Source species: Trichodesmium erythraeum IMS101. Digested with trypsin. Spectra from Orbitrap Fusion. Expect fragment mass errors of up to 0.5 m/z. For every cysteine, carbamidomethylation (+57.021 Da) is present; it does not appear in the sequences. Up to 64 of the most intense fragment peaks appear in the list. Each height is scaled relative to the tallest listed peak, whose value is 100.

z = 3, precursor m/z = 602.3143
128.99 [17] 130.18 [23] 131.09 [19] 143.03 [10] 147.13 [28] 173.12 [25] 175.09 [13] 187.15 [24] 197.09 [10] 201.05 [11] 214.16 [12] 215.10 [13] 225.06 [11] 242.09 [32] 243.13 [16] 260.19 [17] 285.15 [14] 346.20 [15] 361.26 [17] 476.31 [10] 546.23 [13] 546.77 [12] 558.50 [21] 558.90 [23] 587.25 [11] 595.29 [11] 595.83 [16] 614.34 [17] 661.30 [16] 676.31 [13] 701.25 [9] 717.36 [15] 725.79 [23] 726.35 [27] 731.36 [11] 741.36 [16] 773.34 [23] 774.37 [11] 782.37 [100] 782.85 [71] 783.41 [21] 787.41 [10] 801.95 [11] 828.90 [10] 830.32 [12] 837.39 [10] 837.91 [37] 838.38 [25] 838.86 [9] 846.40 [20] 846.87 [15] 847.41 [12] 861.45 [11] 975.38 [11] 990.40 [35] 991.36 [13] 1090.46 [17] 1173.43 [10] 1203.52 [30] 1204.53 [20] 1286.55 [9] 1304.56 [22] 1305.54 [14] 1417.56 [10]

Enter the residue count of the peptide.
Peptide length = 16 residues.

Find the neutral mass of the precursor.
1803.921 Da, obtained as 3 × (m/z − 1.00728).

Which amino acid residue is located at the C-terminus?
K, that is, lysine.

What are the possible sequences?
IQIEDDRTGTSLDTIK
Confidence: very high
Other possibilities: none found

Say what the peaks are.
m/z 147.13: y1
m/z 260.19: y2
m/z 361.26: y3
m/z 476.31: y4
m/z 676.31: y6
m/z 546.23: y10^2
m/z 661.30: y12^2
m/z 726.35: y13^2
m/z 782.37: y14^2
m/z 846.40: y15^2
m/z 242.09: b2
m/z 830.32: b15^2
m/z 130.18: y1-NH3
m/z 225.06: b2-NH3
m/z 214.16: a2
m/z 837.91: y15-H2O^2 or y15-NH3^2

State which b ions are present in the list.
b2 and b15.

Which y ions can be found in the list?
y1, y2, y3, y4, y6, y10, y12, y13, y14 and y15.